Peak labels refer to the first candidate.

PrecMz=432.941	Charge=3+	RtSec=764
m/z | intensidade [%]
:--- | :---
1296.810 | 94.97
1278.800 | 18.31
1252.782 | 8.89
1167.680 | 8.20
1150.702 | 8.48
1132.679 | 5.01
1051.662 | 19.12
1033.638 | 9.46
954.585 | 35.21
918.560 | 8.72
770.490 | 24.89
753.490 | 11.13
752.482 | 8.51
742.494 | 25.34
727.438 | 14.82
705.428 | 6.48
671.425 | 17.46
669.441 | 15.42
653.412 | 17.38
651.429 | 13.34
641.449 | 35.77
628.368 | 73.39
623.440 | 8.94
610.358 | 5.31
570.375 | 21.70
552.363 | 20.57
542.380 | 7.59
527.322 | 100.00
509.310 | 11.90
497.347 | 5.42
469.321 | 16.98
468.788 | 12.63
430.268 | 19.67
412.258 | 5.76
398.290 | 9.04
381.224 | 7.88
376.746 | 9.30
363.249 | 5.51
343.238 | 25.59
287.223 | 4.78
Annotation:
343.238	y3
430.268	y4
527.322	y5
628.368	y6
727.438	y7
398.290	b3
469.321	b4
570.375	b5
669.441	b6
770.490	b7
954.585	b9
1150.702	b11
412.258	y4-H2O
509.310	y5-H2O
610.358	y6-H2O
552.363	b5-H2O
651.429	b6-H2O
752.482	b7-H2O
376.746	b7-H2O 2+
468.788	b9-H2O 2+
1132.679	b11-H2O
542.380	a5
641.449	a6
742.494	a7
1296.810	precursor
Shortlist:
#1 RLKATVTPSPVK 99%
Modified residues: none
Elemental formula: C58H105N17O16
Calculated monoisotopic mass: 1295.7925 Da
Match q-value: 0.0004
Protein match: Nuclear ubiquitous casein and cyclin-dependent kinase substrate 1 (NUCKS1, Q9H1E3)
Position in protein: 173-184
Observed mass: 1295.801 Da
Residues the ladder does not order: R1-K3, P10-V11

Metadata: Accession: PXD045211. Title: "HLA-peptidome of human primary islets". Species: Homo sapiens. Recorded for this sample: material: pancreatic islets; clinical group: non-diabetic donor; treatment: none (untreated); extract: HLA class I-bound peptides (W6/32 immunoprecipitation). Protease treatment was omitted before the peptides were measured. The peptides were measured on timsTOF SCP.